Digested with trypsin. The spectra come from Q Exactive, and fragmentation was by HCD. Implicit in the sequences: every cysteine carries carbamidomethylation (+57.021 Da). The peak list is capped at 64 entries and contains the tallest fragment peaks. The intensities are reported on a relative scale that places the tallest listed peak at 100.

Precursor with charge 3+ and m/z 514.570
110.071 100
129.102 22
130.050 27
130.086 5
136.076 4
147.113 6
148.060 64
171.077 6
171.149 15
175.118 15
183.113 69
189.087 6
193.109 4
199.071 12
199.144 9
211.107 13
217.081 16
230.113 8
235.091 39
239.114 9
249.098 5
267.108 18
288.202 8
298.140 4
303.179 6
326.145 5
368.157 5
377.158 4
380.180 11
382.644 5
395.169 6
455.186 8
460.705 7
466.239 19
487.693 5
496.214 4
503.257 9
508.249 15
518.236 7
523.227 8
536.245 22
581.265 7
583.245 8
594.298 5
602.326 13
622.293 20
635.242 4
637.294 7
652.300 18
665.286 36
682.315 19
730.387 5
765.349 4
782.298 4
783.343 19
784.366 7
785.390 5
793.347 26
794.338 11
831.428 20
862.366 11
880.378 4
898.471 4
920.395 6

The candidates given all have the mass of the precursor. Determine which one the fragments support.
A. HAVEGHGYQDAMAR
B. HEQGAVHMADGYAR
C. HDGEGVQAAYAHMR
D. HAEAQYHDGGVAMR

B, i.e. HEQGAVHMADGYAR. Match counts for b and y ions: 2 for A, 12 for B, 2 for C and 2 for D.

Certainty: almost certain, 99%
Identified fragments: 110.071 = imm H, 136.076 = imm Y, 175.118 = y1, 239.114 = a2, 249.098 = b2-18, 267.108 = b2, 377.158 = b3-18, 380.180 = b7^2, 395.169 = b3, 460.705 = y8^2, 466.239 = y4, 523.227 = b5, 581.265 = y5, 594.298 = a6, 622.293 = b6, 652.300 = y6, 783.343 = y7, 920.395 = y8